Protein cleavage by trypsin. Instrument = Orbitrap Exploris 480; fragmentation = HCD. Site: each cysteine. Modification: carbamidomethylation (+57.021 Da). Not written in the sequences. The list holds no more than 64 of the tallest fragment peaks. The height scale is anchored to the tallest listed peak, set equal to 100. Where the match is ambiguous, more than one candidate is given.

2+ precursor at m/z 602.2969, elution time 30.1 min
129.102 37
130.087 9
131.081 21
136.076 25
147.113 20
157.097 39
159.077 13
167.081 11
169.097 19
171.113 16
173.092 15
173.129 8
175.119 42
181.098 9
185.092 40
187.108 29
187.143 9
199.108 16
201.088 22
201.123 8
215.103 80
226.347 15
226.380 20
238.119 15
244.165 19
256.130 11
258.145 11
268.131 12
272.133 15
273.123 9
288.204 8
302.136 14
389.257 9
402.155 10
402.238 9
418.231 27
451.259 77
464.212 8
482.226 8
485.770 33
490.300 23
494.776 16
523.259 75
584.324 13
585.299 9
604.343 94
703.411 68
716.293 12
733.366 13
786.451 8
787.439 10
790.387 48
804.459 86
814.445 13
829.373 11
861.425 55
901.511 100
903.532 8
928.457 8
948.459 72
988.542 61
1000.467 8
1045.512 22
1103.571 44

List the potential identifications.
SAPSAGGCLLDR
Confidence in the match: very strong

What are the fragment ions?
131.081: a2
159.077: b2
175.119: y1
238.119: b3-H2O
256.130: b3
272.133: y2-H2O
273.123: y2-NH3
523.259: y10++
733.366: y6
790.387: y7
861.425: y8
948.459: y9
1045.512: y10